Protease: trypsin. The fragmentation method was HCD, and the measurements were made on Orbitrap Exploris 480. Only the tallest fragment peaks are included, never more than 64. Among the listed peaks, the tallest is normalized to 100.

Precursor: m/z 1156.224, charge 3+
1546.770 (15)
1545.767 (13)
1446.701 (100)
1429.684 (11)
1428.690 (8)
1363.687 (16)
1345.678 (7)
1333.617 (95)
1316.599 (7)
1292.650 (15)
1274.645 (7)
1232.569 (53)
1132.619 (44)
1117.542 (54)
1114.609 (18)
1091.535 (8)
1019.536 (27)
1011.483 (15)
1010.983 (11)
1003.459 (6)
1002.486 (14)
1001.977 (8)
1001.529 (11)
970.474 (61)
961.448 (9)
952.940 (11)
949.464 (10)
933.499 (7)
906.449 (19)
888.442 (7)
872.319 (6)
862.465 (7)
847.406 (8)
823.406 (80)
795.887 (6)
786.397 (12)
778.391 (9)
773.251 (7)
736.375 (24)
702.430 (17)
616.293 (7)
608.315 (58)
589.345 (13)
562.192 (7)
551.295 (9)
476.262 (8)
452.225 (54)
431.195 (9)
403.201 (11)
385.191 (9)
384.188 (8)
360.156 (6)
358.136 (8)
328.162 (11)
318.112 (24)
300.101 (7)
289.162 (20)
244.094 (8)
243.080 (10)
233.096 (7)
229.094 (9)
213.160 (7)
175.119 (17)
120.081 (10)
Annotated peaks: y1 (175.12); y2 (289.16); y3 (452.23); y4 (551.30); y5 (608.32); y6 (736.38); y7 (823.41); y8 (970.47); y9 (1117.54); y10 (1232.57); y11 (1333.62); y12 (1446.70); y13 (1545.77); b3 (318.11); b4 (431.20); b7 (778.39); b8 (906.45); b9 (1019.54); b10 (1132.62); b11 (1292.65); b12 (1363.69); b15^2+ (847.41); b17^2+ (961.45); b18^2+ (1010.98); y7-H2O^2+ (403.20); y11-NH3 (1316.60); y12-H2O (1428.69); y12-NH3 (1429.68); b2-H2O (243.08); b3-H2O (300.10); b8-H2O (888.44); b9-H2O (1001.53); b10-H2O (1114.61); b11-H2O (1274.65); b12-H2O (1345.68); b17-NH3^2+ (952.94); b18-H2O^2+ (1001.98); a2 (233.10); int VL (213.16); int NN (229.09); int NE (244.09); int NNV (328.16); int NEN (358.14); int PIHQ (476.26); int PIHQL (589.35); int PIHQLI (702.43); F immonium (120.08); b18-H2O^2+ M+1 (1002.49); b18^2+ M+1 (1011.48); y13 M+1 (1546.77)
Leading candidate: EMGLPIHQLIC[Carbamidomethyl]ASNENNVLTDFFSQGVYNR (99%)
Matched intensity: 91%; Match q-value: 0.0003; Residues whose order the peaks leave open: E1-G3, P5-H7, S13-E15